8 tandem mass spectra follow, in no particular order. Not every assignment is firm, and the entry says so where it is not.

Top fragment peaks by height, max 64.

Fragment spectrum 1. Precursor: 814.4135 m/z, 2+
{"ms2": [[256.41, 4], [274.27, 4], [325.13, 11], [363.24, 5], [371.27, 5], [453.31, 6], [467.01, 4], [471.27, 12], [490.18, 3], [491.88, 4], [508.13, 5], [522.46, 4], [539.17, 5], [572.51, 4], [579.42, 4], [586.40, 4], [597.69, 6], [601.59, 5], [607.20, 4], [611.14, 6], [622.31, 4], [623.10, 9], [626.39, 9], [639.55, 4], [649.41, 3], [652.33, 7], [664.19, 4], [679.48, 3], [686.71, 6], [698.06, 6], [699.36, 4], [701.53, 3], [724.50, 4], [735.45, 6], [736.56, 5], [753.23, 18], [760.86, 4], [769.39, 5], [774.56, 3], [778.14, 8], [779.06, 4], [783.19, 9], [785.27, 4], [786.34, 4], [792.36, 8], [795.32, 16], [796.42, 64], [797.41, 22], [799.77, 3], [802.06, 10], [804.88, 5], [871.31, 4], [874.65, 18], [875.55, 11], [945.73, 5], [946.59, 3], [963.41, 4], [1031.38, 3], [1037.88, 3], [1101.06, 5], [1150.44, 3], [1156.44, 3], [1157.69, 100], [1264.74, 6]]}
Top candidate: AAQSLPNAPGNFN[+0.9840]AVR - strong; alternatively AAQSLPNAPGN[+0.9840]FNAVR - very weak
Precursor mass error: +0.6 ppm; Cleavages seen: 4 of 15
Marked peaks for the leading candidate: 274.27 -> y2; 453.31 -> b5-H2O; 471.27 -> b5; 607.20 -> y5; 735.45 -> b8-H2O; 753.23 -> b8; 1150.44 -> b12-H2O; 1157.69 -> y11

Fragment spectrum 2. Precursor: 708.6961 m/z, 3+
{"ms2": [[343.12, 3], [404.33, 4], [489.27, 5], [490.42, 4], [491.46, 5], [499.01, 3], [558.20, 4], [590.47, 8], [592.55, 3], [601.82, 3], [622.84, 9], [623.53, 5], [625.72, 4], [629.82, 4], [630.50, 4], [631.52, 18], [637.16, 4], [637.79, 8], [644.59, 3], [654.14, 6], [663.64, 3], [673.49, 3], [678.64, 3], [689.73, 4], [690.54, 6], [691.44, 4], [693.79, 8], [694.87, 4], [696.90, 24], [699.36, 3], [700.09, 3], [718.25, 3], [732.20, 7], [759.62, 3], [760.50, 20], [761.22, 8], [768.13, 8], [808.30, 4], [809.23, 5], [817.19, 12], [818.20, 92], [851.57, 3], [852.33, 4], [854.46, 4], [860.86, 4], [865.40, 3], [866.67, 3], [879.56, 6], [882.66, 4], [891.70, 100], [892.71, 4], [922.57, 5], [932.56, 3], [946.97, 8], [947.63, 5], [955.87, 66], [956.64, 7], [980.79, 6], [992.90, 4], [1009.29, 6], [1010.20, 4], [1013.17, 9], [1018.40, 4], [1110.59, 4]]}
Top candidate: VNQ[+0.9840]FN[+0.9840]GRPVTSGFQVSGSIK - weak; alternatively VN[+0.9840]QFN[+0.9840]GRPVTSGFQVSGSIK - very weak
Marked peaks for the leading candidate: 343.12 -> b3; 404.33 -> y4; 491.46 -> y5; 590.47 -> y6; 637.79 -> y18³⁺; 760.50 -> y15²⁺; 818.20 -> y16²⁺; 865.40 -> y8; 891.70 -> y17²⁺; 922.57 -> y9; 946.97 -> y18-H2O²⁺; 955.87 -> y18²⁺; 1013.17 -> y19²⁺; 1110.59 -> y11

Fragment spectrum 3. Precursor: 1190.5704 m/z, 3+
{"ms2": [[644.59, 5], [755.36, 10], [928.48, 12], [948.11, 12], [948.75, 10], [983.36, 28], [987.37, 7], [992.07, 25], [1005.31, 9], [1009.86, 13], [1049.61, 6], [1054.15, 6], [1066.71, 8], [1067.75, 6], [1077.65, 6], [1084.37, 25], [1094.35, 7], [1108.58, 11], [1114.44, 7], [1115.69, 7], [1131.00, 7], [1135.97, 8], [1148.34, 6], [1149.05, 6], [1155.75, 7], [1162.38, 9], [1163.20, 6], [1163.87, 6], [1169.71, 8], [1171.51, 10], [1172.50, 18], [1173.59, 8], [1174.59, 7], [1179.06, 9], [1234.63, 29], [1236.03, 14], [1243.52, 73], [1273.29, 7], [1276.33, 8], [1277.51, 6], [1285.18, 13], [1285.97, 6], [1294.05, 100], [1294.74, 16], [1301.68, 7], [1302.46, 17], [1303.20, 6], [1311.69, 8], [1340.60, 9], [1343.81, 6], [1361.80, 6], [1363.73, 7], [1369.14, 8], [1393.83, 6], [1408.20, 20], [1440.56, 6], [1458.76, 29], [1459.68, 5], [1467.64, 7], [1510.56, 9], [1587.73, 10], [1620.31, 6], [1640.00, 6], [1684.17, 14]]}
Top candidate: TTQPDLVEVTPGTTFSVNEFTLDEPSGQVSW[+31.9898]R - very weak
Marked peaks: 755.36 -> b7; 948.75 -> y16²⁺; 983.36 -> b9; 992.07 -> y17²⁺; 1084.37 -> b10; 1234.63 -> y22-H2O²⁺; 1243.52 -> y22²⁺; 1285.18 -> y23-H2O²⁺; 1294.05 -> y23²⁺; 1302.46 -> b24-H2O²⁺; 1311.69 -> b24²⁺ or a13; 1343.81 -> y24²⁺; 1408.20 -> y25²⁺; 1440.56 -> b14; 1587.73 -> b15; 1620.31 -> y29²⁺; 1684.17 -> y30²⁺

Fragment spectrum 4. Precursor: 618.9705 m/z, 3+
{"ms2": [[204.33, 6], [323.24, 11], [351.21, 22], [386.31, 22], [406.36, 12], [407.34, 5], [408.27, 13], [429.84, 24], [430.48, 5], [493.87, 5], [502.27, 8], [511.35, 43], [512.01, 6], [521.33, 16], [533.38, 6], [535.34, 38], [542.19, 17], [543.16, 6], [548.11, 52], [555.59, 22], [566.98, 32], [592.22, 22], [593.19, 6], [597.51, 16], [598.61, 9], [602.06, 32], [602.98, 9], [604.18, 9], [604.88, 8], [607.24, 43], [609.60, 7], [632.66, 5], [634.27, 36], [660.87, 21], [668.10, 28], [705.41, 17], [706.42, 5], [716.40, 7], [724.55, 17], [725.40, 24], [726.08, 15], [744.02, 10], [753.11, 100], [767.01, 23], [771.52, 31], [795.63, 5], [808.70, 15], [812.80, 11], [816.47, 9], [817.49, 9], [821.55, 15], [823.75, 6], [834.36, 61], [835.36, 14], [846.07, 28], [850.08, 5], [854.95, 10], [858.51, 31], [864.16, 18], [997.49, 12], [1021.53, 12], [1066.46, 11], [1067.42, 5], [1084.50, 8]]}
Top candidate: [+27.9949]-GAGHGLALEYSHVETTGK - strong
Precursor mass error: -0.6 ppm; Cleavages seen: 15 of 17
Marked peaks: 204.33 -> y2; 323.24 -> a4; 351.21 -> b4; 386.31 -> y7²⁺; 406.36 -> y4; 408.27 -> b5; 429.84 -> y8²⁺; 502.27 -> y9-H2O²⁺ or y14³⁺; 511.35 -> y9²⁺; 521.33 -> b6; 535.34 -> y5; 548.11 -> y15³⁺; 566.98 -> y16³⁺ or y10-H2O²⁺; 592.22 -> b7; 593.19 -> b7 isotope; 632.66 -> y11²⁺; 634.27 -> y6; 660.87 -> b13²⁺; 668.10 -> y12²⁺; 705.41 -> b8; 706.42 -> b8 isotope; 724.55 -> y13²⁺; 725.40 -> b14²⁺; 744.02 -> y14-H2O²⁺; 753.11 -> y14²⁺; 767.01 -> b15-H2O²⁺; 771.52 -> y7; 816.47 -> b9-H2O; 821.55 -> y15²⁺; 834.36 -> b9; 835.36 -> b9 isotope; 846.07 -> b17-H2O²⁺; 850.08 -> y16²⁺; 854.95 -> b17²⁺; 858.51 -> y8; 997.49 -> b10; 1021.53 -> y9; 1084.50 -> b11

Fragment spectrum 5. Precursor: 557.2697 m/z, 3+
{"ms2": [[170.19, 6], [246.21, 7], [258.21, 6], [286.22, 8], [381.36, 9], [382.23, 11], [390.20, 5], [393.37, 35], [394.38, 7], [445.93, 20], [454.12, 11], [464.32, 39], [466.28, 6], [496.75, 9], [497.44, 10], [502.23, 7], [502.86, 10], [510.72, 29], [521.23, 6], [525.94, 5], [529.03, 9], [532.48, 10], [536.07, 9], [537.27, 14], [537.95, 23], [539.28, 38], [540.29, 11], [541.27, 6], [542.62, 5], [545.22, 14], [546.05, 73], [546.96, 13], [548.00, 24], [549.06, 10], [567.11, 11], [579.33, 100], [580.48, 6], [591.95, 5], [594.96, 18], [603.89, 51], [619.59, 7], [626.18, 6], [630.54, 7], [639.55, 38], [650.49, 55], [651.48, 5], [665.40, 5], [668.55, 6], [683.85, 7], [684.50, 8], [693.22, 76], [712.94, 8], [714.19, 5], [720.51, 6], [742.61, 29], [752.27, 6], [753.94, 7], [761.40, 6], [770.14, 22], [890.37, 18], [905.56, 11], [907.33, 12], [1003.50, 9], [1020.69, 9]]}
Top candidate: WVDHPE[+14.0157]ELADAFAR - moderate; alternatively WVDHPEE[+14.0157]LADAFAR - very weak
Marked peaks for the leading candidate: 246.21 -> y2; 258.21 -> a2; 286.22 -> b2; 382.23 -> y7²⁺; 393.37 -> y3; 394.38 -> y3 isotope; 454.12 -> b7²⁺; 464.32 -> y4; 510.72 -> b8²⁺; 537.27 -> b9-H2O²⁺; 546.05 -> b9²⁺; 567.11 -> y10²⁺; 579.33 -> y5; 580.48 -> y5 isotope; 594.96 -> b10-H2O²⁺; 603.89 -> b10²⁺; 639.55 -> b11²⁺; 650.49 -> y6; 651.48 -> y6 isotope; 693.22 -> y12²⁺; 712.94 -> b12²⁺; 742.61 -> y13²⁺; 907.33 -> b7; 1020.69 -> b8

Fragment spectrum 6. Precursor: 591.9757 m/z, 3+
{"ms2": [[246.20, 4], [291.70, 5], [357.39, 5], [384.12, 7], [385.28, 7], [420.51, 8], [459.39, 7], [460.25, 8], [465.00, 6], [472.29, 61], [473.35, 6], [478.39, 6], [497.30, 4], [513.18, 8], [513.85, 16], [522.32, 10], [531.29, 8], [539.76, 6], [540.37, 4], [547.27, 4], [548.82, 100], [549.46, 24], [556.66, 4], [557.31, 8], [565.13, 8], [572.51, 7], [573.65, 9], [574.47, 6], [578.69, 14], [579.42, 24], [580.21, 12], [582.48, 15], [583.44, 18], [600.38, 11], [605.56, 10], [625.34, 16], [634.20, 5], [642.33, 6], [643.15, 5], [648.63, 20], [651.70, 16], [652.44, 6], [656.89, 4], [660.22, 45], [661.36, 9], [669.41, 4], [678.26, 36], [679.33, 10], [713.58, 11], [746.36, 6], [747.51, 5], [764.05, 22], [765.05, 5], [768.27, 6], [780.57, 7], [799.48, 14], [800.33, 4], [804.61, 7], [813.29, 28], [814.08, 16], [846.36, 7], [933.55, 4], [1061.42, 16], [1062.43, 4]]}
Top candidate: GTN[+0.9840]GFSLPASQIQPTVR - strong
Precursor mass error: -0.2 ppm; Cleavages seen: 7 of 16
Marked peaks: 246.20 -> a3; 460.25 -> b5-H2O; 465.00 -> y8²⁺; 472.29 -> y4; 473.35 -> y4 isotope; 522.32 -> b11-H2O²⁺; 531.29 -> b11²⁺; 547.27 -> b6-H2O; 548.82 -> y10²⁺; 565.13 -> b6; 600.38 -> y5; 605.56 -> y11²⁺; 651.70 -> b13²⁺; 660.22 -> b7-H2O; 661.36 -> b7-H2O isotope; 678.26 -> b7; 679.33 -> b7 isotope; 713.58 -> y13-H2O²⁺ or y6; 799.48 -> y15-H2O²⁺; 846.36 -> b9; 933.55 -> b10; 1061.42 -> b11; 1062.43 -> b11 isotope

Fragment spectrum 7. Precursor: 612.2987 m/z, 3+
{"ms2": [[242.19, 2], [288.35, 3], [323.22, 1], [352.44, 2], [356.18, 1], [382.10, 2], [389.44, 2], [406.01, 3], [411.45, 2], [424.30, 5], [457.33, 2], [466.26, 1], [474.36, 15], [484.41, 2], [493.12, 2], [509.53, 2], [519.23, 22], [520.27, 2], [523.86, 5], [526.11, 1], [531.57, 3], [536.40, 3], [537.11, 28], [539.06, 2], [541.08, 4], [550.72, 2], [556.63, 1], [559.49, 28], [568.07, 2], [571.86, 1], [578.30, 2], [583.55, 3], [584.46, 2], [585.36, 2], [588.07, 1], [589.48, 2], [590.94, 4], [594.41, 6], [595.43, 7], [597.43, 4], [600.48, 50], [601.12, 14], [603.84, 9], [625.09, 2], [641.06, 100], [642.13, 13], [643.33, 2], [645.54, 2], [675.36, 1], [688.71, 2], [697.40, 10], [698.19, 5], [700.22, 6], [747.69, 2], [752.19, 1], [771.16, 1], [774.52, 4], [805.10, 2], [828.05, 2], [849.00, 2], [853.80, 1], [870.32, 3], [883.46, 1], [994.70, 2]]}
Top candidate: EPNTIYAVDEN[+0.9840]GKDLR - strong
Precursor mass error: -0.1 ppm; Cleavages seen: 7 of 15
Marked peaks: 288.35 -> y2; 474.36 -> y8²⁺; 523.86 -> y9²⁺; 537.11 -> y14³⁺ or b5-H2O; 559.49 -> y10²⁺; 641.06 -> y11²⁺; 697.40 -> y12²⁺; 774.52 -> b14²⁺; 805.10 -> y14²⁺

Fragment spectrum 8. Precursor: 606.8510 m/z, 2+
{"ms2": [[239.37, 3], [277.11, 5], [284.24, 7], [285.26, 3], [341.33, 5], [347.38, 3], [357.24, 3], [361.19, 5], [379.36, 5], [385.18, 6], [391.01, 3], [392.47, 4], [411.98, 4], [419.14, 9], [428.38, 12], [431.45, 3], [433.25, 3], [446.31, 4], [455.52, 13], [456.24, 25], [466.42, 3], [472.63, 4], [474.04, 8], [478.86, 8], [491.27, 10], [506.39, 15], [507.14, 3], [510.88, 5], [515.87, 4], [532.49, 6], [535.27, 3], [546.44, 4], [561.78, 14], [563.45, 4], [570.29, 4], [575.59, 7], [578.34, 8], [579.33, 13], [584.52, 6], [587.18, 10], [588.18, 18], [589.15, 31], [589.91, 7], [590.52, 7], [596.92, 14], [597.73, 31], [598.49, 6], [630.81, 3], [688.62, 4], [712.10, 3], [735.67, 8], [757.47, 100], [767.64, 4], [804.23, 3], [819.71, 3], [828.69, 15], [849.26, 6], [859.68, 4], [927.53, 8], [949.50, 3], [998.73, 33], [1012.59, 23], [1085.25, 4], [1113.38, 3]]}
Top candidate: ITAVAPAE[+14.0157]VTAR - strong
Precursor mass error: +0.0 ppm; Cleavages seen: 7 of 11; From protein: Inhibitor I9 domain-containing protein (HYQ45_007083, A0A8I2ZPN5)
Marked peaks: 347.38 -> y3; 357.24 -> a4; 385.18 -> b4; 428.38 -> a5 or y4-H2O; 446.31 -> y4; 455.52 -> y9-H2O²⁺; 456.24 -> b5; 535.27 -> b6-H2O; 589.15 -> y5; 597.73 -> precursor-H2O²⁺; 757.47 -> y7; 767.64 -> b8; 828.69 -> y8; 927.53 -> y9; 949.50 -> b10-H2O; 998.73 -> y10

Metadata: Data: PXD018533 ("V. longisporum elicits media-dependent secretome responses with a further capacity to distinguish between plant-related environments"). Sample species: Verticillium longisporum. The study compares the secreted proteins (exoproteome) of the vascular plant pathogen Verticillium longisporum grown in different media, including non-plant media, pectin-rich simulated xylem medium and xylem sap extracted from Brassica napus. Pre-grown mycelium was shifted into each medium for four days, and supernatant proteins were analysed by gel-based label-free LC-MS/MS. The sample: strain: Vl43; material: culture supernatant (exoproteome); medium: simulated xylem medium; time: 4 days in test medium after 4 days pre-culture. Proteins were digested with trypsin. Data were collected with CID fragmentation on LTQ Orbitrap Velos. The fragment scans are low resolution (about ±0.5 m/z).